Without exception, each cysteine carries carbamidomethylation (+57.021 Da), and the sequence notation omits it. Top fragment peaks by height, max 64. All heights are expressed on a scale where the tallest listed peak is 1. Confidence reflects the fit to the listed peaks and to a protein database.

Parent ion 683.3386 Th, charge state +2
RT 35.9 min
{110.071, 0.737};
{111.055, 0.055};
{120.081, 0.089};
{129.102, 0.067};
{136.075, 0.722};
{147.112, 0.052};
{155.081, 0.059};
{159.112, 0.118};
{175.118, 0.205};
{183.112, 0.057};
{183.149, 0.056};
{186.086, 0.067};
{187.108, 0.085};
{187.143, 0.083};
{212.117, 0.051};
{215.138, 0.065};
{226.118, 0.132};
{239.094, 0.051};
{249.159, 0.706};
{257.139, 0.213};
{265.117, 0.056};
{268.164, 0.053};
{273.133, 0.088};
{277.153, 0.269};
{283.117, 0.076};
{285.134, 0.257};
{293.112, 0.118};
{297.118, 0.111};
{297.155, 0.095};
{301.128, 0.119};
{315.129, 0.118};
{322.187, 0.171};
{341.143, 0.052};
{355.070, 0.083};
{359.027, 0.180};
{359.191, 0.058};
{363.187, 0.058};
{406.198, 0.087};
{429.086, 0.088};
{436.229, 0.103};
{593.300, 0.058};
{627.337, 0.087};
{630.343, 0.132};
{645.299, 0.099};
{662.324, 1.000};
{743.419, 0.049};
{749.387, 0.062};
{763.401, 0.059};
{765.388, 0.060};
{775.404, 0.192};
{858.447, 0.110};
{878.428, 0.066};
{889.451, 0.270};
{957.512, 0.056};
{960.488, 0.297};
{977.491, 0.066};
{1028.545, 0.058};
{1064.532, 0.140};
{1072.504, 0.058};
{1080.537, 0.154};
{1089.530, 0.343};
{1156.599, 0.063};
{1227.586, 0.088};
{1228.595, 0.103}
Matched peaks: 175.118: y1, 322.187: y2, 436.229: y3, 662.324: y5, 775.404: y6, 889.451: y7, 960.488: y8, 1089.530: y9, 277.153: b2, 406.198: b3, 645.299: y5-NH3, 1072.504: y9-NH3, 249.159: a2, 186.086: AN internal, 265.117: YE-CO internal, 293.112: YE internal, 297.118: EAN-H2O internal, 315.129: EAN internal, 341.143: PEN internal, 120.081: imm. F, 136.075: imm. Y
Leading candidate: LYEANLPENFR - 0.90
Elemental formula: C62H92N16O19
Cleavages seen: 8 of 10
Species: Homo sapiens
Residues whose order the peaks leave open: L1-Y2, P7-E8

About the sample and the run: Taxonomy: Homo sapiens. Chromosome-centric human proteome profiling (chromosomes 1, 8 and 20) of two hepatocellular carcinoma cell lines, MHCC97H and HCCLM3. Each cell line lysate was digested, fractionated into 24 reversed-phase fractions and analysed in two technical replicates. Sample details: run type: fraction series; strain: HCCLM3; material: cells; health: hepatocellular carcinoma; method: Q Exactive, data-dependent LC-MS/MS. The peptide ions were fragmented by HCD.